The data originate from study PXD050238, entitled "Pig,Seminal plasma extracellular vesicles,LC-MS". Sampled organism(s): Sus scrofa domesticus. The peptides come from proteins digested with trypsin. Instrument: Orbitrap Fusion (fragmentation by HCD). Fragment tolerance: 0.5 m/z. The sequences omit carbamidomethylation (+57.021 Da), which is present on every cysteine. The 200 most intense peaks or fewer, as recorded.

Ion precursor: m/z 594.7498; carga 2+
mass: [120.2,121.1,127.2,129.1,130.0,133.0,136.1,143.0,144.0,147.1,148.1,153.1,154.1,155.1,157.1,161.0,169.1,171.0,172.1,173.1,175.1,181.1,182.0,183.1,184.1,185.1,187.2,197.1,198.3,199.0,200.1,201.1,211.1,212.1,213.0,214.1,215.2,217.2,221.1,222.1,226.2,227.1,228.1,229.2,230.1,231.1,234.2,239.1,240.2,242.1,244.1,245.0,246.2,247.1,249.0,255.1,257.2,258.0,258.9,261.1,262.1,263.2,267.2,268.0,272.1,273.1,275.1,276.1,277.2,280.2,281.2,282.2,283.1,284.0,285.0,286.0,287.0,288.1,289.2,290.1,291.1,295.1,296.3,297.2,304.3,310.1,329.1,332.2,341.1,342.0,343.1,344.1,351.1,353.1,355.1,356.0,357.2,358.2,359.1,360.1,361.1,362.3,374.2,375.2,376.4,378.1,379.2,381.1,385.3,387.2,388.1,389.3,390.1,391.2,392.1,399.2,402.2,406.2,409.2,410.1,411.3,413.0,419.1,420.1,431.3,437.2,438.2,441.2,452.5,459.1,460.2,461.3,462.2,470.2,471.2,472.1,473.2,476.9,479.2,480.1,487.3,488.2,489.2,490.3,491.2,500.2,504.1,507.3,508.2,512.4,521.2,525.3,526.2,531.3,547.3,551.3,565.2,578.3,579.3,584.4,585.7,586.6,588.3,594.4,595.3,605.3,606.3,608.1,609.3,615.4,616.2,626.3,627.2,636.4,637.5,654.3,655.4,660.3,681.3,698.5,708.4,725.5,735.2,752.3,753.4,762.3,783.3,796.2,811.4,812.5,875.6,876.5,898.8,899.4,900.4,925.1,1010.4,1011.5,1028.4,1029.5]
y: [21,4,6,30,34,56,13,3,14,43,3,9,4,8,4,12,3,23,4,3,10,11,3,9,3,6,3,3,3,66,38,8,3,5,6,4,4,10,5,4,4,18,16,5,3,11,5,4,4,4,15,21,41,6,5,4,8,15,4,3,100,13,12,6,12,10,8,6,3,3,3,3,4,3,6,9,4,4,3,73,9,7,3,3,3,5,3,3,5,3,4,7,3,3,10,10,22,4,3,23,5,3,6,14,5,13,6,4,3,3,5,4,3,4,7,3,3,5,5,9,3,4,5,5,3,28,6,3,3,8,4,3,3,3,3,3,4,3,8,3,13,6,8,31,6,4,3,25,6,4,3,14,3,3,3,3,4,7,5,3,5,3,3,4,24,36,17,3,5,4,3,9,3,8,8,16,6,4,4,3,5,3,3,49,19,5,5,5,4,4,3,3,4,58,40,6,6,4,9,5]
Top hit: CEFFDDEVK
Estimated confidence: 0.99
Modified residues: only the fixed ones
Calculated monoisotopic mass: 1187.4805 Da
Precursor error: +3.8 ppm
Matched intensity: 37%
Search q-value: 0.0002
Residues whose order the peaks leave open: none
What each peak is: {"120.2": "imm F", "129.1": "y1-H2O", "133.0": "a1", "147.1": "y1", "246.2": "y2", "262.1": "a2", "272.1": "b2-H2O", "290.1": "b2", "375.2": "y3", "419.1": "b3-H2O", "437.2": "b3", "438.2": "b3 13C", "490.3": "y4", "491.2": "y4 13C", "605.3": "y5", "606.3": "y5 13C", "681.3": "b5-H2O", "752.3": "y6", "753.4": "y6 13C", "796.2": "b6-H2O", "899.4": "y7", "900.4": "y7 13C", "1028.4": "y8", "1029.5": "y8 13C"}